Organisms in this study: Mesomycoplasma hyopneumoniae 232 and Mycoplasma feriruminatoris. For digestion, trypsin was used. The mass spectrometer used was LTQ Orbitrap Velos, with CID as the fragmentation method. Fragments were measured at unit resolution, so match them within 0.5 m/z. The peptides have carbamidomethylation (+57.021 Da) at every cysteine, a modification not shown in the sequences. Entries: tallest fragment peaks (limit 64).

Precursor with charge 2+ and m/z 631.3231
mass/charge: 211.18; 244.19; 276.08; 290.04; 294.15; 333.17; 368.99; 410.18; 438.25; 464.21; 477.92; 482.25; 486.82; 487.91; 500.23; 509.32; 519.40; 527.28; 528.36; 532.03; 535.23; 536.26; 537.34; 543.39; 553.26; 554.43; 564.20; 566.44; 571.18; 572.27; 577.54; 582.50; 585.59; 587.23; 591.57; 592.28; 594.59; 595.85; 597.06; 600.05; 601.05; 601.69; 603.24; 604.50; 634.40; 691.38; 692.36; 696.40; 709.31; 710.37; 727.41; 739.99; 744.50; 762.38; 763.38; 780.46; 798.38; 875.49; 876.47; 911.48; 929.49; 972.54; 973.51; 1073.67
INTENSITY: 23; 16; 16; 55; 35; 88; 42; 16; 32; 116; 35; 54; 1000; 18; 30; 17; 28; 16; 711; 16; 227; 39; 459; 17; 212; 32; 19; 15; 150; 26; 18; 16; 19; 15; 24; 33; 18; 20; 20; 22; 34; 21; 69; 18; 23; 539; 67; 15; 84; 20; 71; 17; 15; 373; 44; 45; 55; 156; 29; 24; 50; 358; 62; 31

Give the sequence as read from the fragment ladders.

The precursor m/z of 631.3231 at charge 2+ translates to a neutral mass of 1260.632 Da.

Start at 19.018 (water plus a proton) and follow the y series from the C-terminus:
y(n) 333.17: +314.15 = a gap (could be K/Q + W, in either order)
y(n) 464.21: +131.04 = M
y(n) 535.23: +71.02 = A
y(n) 634.40: +99.17 = V
y(n) 691.38: +56.98 = G
y(n) 762.38: +71.00 = A
y(n) 875.49: +113.11 = L/I
y(n) 972.54: +97.05 = P
y(n) 1073.67: +101.13 = T
Remainder from the last y ion to MH+: 187.97 = a gap (could be G + M, or S + T, in either order)

Starting from a proton (1.007), the b series reads from the N-terminus:
b(n) 290.04: +289.03 = a gap (could be C(+57.02) + E, in either order)
b(n) 500.23: +210.19 = a gap (could be L/I + P, in either order)
b(n) 571.18: +70.95 = A
b(n) 727.41: +156.23 = a gap (could be R, or G + V, in either order)
b(n) 798.38: +70.97 = A
b(n) 929.49: +131.11 = M
(MH+ - H2O) less the final b ion: 314.14 = a gap (could be K/Q + W, in either order)

What the steps support is (187.97 Da)TPLAGVAM(314.15 Da); they leave the rest open. Mass does not tell L from I, so L stands for either.

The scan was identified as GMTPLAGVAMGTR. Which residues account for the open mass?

GM weighs 188.062, for the gap of 187.97.
GTR weighs 314.170, for the gap of 314.15.
Calculated mass 1260.632 Da; observed 1260.632 Da.

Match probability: 0.99
Peak assignments:
mz,ion
290.04,b3
333.17,y3
438.25,y9²⁺
464.21,y4
482.25,b5-H2O
486.82,y10²⁺
500.23,b5
528.36,y11-H2O²⁺
535.23,y5
536.26,y5 iso1
537.34,y11²⁺
553.26,b6-H2O
554.43,b6-H2O iso1
571.18,b6
572.27,b6 iso1
634.40,y6
691.38,y7
692.36,y7 iso1
709.31,b8-H2O
710.37,b8-H2O iso1
727.41,b8
762.38,y8
763.38,y8 iso1
780.46,b9-H2O
798.38,b9
875.49,y9
876.47,y9 iso1
911.48,b10-H2O
929.49,b10
972.54,y10
973.51,y10 iso1
1073.67,y11